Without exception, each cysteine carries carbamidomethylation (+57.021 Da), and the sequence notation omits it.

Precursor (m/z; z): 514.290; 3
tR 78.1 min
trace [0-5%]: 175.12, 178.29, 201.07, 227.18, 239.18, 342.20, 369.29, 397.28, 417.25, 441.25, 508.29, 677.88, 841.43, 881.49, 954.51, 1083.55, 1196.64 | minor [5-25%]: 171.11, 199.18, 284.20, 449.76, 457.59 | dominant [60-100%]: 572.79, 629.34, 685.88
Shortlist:
* GLLLDMPLRDIER (confidence 0.99)
Elemental formula: C67H117N19O20S; Monoisotopic mass: 1539.8443 Da; Matched intensity: 96%; Organism: Escherichia coli; Residues whose order the peaks leave open: G1-L2, D5-M6, P7-D10, I11-E12
Peaks accounted for: 171.11 is b2 | 175.12 is y1 | 199.18 is LL-CO internal | 227.18 is LL internal | 284.20 is b3 | 342.20 is LLD internal | 369.29 is a4 | 397.28 is b4 | 417.25 is y3 | 441.25 is y7-NH3++ | 449.76 is y7++ | 457.59 is y11+++ | 508.29 is parent-H2O+++ | 572.79 is y9++ | 629.34 is y10++ | 685.88 is y11++ | 881.49 is y7-NH3

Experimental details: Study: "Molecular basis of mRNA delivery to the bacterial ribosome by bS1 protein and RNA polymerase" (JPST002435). Sample organism: Escherichia coli. Conditions of this sample: fraction: peptide SEC fraction 10. Enzyme used for proteolysis: trypsin. Acquired on Orbitrap Fusion Lumos with HCD.